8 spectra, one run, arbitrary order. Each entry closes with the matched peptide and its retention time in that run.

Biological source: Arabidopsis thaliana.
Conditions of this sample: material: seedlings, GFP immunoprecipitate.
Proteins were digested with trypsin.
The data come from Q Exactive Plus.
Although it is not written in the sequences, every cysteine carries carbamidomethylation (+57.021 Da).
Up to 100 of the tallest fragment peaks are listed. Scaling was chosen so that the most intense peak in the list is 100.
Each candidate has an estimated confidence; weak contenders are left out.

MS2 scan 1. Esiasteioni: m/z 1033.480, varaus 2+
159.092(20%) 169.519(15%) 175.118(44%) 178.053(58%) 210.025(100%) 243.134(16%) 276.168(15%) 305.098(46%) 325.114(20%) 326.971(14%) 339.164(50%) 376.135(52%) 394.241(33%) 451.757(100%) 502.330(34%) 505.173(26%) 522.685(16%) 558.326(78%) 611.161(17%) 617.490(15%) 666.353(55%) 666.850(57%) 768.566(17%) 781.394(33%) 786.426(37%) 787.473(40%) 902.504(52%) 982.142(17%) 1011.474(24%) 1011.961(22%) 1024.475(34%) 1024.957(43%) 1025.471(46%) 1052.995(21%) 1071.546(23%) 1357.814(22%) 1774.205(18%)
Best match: (ac)-MMAETEGSVADDRELITR (almost certain)
Peaks accounted for:
175.118,y1
276.168,y2
305.098,b2
376.135,b3
502.330,y4
505.173,b4
666.353,y12 2+
666.850,y12 2+ 13C
781.394,y14 2+
787.473,y6
902.504,y7
1024.475,precursor-H2O 2+
1024.957,precursor-NH3 2+
1071.546,y9-NH3
RT: 117.2 min

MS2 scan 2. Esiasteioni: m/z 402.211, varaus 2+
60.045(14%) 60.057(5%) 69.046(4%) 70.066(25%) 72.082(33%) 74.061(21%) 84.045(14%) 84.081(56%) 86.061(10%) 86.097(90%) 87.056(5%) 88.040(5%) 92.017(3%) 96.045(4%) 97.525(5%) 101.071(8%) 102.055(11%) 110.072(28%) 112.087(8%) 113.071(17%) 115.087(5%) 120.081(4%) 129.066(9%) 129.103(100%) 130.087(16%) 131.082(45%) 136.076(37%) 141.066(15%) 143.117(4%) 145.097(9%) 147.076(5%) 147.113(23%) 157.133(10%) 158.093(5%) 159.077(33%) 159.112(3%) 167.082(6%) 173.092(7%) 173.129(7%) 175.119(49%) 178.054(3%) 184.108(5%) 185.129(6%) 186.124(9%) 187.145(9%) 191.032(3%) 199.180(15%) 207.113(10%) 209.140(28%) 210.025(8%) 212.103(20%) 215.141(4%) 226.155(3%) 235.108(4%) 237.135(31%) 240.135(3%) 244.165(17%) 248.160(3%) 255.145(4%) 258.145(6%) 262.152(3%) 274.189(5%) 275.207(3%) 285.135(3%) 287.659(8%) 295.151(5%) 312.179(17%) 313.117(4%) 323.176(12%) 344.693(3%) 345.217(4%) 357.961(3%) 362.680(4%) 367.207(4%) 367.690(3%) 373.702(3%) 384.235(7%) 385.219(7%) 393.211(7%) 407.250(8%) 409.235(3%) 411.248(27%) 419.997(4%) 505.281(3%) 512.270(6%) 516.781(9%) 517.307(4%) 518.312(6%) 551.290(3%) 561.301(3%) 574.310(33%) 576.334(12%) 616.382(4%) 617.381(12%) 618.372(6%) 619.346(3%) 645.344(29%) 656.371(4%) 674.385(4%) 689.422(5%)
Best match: GTAYVHR (almost certain)
Peaks accounted for:
72.082,immonium V
74.061,immonium T
110.072,immonium H
112.087,immonium R-NH3
131.082,a2
136.076,immonium Y
141.066,b2-H2O
158.093,y1-NH3
159.077,b2
175.119,y1
212.103,b3-H2O
287.659,y4 2+
295.151,y2-NH3
312.179,y2
323.176,y5 2+
373.702,y6 2+
393.211,precursor-H2O 2+
411.248,y3
574.310,y4
645.344,y5
RT: 22.1 min

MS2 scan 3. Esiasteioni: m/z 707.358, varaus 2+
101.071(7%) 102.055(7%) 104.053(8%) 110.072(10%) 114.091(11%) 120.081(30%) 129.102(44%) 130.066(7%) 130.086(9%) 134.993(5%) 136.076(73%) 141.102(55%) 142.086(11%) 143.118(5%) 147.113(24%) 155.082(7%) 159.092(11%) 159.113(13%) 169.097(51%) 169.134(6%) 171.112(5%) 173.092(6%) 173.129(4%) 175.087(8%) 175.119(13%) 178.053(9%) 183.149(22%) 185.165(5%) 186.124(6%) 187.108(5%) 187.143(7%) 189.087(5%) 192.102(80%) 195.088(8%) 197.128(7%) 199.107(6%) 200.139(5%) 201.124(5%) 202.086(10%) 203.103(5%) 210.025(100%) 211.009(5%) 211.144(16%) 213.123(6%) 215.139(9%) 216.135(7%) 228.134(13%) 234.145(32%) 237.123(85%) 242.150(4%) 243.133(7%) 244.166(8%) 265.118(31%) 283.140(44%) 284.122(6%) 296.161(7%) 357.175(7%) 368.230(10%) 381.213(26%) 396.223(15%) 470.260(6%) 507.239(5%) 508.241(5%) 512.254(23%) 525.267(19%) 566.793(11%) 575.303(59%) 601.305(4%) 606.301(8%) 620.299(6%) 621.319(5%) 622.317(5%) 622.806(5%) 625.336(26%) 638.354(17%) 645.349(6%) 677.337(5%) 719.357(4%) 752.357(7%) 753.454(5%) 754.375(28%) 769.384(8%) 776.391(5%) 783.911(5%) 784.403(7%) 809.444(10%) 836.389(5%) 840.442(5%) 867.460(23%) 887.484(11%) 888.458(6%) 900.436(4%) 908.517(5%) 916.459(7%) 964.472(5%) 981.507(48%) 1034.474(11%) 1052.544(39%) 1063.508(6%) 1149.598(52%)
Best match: YTPANLELMFSK (almost certain)
Peaks accounted for:
102.055,immonium E
104.053,immonium M
120.081,immonium F
129.102,y1-H2O
130.086,y1-NH3
136.076,immonium Y
141.102,PA-CO internal
147.113,y1
169.097,PA internal
171.112,TP-CO internal
199.107,TP internal
200.139,NL-CO internal
215.139,LE-CO internal
216.135,y2-H2O
228.134,NL internal
234.145,y2
237.123,a2
243.133,LE internal
265.118,b2
283.140,PAN internal
357.175,NLE internal
381.213,y3
396.223,PANL internal
470.260,NLEL internal
512.254,y4
525.267,PANLE internal
566.793,y10-NH3 2+
575.303,y10 2+
625.336,y5
638.354,PANLEL internal
754.375,y6
867.460,y7
964.472,y8-NH3
981.507,y8
1052.544,y9
1149.598,y10
RT: 124.8 min

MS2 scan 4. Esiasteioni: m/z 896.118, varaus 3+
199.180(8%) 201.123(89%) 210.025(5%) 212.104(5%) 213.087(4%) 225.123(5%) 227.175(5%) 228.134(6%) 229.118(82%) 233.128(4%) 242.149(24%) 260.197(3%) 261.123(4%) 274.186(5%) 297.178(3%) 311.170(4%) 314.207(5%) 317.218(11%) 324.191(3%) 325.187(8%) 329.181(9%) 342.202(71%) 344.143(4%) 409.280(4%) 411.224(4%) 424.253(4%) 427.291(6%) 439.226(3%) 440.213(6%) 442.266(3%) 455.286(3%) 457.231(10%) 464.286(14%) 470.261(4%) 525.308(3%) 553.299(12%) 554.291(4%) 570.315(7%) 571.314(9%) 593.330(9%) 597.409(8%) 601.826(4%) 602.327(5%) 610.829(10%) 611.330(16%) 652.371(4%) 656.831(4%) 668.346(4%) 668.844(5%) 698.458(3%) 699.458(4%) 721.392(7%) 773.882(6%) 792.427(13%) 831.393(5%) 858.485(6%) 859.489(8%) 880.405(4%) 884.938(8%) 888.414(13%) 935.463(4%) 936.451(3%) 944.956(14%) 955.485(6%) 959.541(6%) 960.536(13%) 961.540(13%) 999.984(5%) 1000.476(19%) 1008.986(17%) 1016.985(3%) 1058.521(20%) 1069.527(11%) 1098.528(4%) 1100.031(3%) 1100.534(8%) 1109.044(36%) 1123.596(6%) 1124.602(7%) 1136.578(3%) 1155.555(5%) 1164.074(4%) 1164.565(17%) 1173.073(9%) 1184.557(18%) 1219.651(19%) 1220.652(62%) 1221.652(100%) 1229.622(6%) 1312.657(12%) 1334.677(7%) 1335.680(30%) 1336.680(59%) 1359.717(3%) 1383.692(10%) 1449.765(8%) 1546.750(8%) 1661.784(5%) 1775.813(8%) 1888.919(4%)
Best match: DILQTVQLNDYAKDNYAQEFGIK (almost certain)
Peaks accounted for:
199.180,IL-CO internal
201.123,a2
227.175,IL internal
228.134,VQ internal
229.118,b2
242.149,LQ internal
260.197,y2
311.170,QTV-H2O internal
314.207,a3
317.218,y3
324.191,b3-H2O
329.181,QTV internal
342.202,b3
442.266,a4
464.286,y4
470.261,b4
553.299,b5-H2O
571.314,b5
593.330,y5
652.371,b6-H2O
656.831,y11 2+
721.392,y6
773.882,y13 2+
792.427,y7
831.393,y14 2+
888.414,y15 2+
936.451,y16-NH3 2+
944.956,y16 2+
955.485,y8
999.984,y17-H2O 2+
1000.476,y17-NH3 2+
1008.986,y17 2+
1058.521,y18 2+
1069.527,y9
1100.031,y19-H2O 2+
1100.534,y19-NH3 2+
1109.044,y19 2+
1164.074,y20-H2O 2+
1164.565,y20-NH3 2+
1173.073,y20 2+
1184.557,y10
1229.622,y21 2+
1312.657,y11
1383.692,y12
1546.750,y13
1661.784,y14
1775.813,y15
1888.919,y16
Likely also present: LDLIDPYTCTPLIVR, 2+, precursor 894.98. Ions: y2 274.186, b4 455.286, b5 570.315, y5 597.409, y6 698.458, y7 858.485, y10 1219.651, y11 1334.677
RT: 133.8 min

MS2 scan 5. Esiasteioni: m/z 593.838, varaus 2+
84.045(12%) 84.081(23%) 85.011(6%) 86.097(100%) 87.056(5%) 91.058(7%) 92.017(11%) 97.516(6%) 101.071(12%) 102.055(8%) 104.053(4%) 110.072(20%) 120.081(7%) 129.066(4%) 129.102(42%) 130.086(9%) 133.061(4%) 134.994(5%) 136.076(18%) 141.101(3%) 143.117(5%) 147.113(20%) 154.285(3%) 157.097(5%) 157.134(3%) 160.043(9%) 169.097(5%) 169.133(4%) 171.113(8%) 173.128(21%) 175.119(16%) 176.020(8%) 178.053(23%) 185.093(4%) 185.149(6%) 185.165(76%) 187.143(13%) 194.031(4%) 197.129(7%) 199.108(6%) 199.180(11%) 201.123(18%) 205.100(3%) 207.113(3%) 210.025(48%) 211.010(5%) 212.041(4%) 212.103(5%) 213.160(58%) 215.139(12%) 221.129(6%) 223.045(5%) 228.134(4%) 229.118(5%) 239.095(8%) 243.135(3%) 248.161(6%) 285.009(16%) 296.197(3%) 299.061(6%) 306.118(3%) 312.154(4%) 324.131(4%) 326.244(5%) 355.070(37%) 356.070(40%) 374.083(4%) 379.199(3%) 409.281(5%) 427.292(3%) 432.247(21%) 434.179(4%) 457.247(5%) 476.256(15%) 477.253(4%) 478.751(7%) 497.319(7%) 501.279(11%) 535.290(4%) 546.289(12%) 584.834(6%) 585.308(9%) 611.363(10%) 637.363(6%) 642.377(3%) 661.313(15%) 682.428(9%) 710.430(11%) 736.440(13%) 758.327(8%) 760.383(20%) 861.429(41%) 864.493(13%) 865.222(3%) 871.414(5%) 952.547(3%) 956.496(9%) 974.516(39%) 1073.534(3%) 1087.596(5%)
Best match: VLLTVDNPTSK (almost certain)
Peaks accounted for:
84.081,immonium K-NH3
86.097,immonium L/I
87.056,immonium N
129.102,y1-H2O
130.086,y1-NH3
147.113,y1
185.165,a2
213.160,b2
326.244,b3
409.281,b4-H2O
427.292,b4
432.247,y4
478.751,y9-H2O 2+
546.289,y5
584.834,precursor-H2O 2+
661.313,y6
760.383,y7
861.429,y8
956.496,y9-H2O
974.516,y9
1087.596,y10
RT: 75.2 min

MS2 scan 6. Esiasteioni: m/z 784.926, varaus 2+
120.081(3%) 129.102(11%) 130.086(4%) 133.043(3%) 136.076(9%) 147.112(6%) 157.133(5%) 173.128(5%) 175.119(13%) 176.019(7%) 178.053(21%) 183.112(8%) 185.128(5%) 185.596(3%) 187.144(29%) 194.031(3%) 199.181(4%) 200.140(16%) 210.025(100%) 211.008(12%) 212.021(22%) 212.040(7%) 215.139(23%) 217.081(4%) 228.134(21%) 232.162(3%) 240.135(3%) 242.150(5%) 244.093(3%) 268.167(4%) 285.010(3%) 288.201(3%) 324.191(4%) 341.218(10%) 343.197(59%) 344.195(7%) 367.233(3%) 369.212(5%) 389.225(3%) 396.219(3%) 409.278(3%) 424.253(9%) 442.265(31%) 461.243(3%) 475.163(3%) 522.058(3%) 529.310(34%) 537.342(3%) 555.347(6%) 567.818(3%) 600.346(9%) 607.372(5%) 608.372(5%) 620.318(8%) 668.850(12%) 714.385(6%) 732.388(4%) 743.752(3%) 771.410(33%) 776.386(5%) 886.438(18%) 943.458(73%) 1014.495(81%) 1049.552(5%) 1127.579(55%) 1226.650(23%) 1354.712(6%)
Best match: TIQVLAGDGNAPGSIR (almost certain)
Peaks accounted for:
157.133,LA-CO internal
175.119,y1
185.128,LA internal
187.144,a2
200.140,QV-CO internal
215.139,b2
228.134,QV internal
242.150,IQ internal
244.093,AGD internal
288.201,y2
341.218,IQV internal
343.197,b3
424.253,b4-H2O
442.265,b4
529.310,y5
537.342,b5-H2O
555.347,b5
600.346,y6
608.372,b6-H2O
668.850,y14-H2O 2+
714.385,y7
771.410,y8
886.438,y9
943.458,y10
1014.495,y11
1127.579,y12
1226.650,y13
1354.712,y14
RT: 87.8 min

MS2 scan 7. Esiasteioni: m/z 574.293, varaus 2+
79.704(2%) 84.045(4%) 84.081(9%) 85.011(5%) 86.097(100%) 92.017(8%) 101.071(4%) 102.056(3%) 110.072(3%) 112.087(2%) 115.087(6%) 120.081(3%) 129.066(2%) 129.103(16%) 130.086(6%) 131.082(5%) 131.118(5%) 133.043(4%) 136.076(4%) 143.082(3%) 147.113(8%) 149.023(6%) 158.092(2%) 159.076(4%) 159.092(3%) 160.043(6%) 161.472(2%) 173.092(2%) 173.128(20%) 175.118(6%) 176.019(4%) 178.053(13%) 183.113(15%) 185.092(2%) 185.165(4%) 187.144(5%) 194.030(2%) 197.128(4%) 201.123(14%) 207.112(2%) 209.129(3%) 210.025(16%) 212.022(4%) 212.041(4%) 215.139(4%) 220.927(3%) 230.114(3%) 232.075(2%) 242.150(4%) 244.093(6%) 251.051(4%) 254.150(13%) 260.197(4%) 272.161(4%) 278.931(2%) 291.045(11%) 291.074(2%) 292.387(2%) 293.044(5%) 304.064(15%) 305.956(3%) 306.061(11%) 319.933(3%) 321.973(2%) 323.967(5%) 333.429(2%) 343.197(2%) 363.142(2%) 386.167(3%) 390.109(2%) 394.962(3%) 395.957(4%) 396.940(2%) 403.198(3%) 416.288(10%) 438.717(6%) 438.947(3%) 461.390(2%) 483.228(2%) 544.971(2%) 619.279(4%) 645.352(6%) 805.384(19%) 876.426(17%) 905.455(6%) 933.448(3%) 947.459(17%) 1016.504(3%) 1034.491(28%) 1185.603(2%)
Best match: ISAACNDGVLK (almost certain)
Peaks accounted for:
84.081,immonium K-NH3
86.097,immonium L/I
115.087,AA-CO internal
129.103,y1-H2O
130.086,y1-NH3
131.082,SA-CO internal
133.043,immonium C(cam)
143.082,AA internal
147.113,y1
159.076,SA internal
173.128,a2
183.113,b2-H2O
201.123,b2
230.114,SAA internal
232.075,AC internal
254.150,b3-H2O
260.197,y2
272.161,b3
343.197,b4
386.167,NDGV internal
390.109,CND internal
403.198,y7 2+
416.288,y4
438.717,y8 2+
645.352,y6
805.384,y7
876.426,y8
947.459,y9
1034.491,y10
RT: 55.2 min

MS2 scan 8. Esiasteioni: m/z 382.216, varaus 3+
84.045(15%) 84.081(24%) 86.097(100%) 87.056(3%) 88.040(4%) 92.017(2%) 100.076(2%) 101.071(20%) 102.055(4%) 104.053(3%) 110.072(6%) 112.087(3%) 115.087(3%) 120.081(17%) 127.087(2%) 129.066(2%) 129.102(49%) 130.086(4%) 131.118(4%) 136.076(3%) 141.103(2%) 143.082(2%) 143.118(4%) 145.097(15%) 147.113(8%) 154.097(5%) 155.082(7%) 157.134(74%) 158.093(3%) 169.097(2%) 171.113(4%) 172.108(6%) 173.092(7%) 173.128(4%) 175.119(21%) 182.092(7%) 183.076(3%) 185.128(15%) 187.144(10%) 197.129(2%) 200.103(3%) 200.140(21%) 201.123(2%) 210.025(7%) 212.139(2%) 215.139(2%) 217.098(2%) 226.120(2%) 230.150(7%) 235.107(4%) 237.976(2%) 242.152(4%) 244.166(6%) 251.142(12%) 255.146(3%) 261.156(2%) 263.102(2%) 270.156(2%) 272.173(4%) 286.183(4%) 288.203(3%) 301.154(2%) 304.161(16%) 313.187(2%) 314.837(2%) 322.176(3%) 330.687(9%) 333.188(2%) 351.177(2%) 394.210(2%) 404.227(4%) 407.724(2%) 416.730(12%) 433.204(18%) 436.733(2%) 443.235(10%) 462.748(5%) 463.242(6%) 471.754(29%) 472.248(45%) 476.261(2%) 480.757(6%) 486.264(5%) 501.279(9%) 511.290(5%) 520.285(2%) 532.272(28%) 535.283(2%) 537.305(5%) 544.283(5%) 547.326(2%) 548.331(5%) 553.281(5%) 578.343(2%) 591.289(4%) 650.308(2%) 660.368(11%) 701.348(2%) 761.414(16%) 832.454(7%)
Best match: ALQATKVEER (almost certain)
Peaks accounted for:
84.045,immonium E-H2O
84.081,immonium K-NH3
86.097,immonium L/I
101.071,immonium Q
102.055,immonium E
112.087,immonium R-NH3
145.097,AT-CO internal
155.082,AT-H2O internal
157.134,a2
158.093,y1-NH3
172.108,QA-CO internal
173.092,AT internal
175.119,y1
185.128,b2
200.103,QA internal
212.139,TK-H2O internal
230.150,TK internal
242.152,LQ internal
304.161,y2
313.187,b3
322.176,y5-NH3 2+
330.687,y5 2+
407.724,y7-H2O 2+
416.730,y7 2+
433.204,y3
471.754,y8-H2O 2+
472.248,y8-NH3 2+
480.757,y8 2+
532.272,y4
537.305,y9 2+
660.368,y5
761.414,y6
832.454,y7
RT: 38.4 min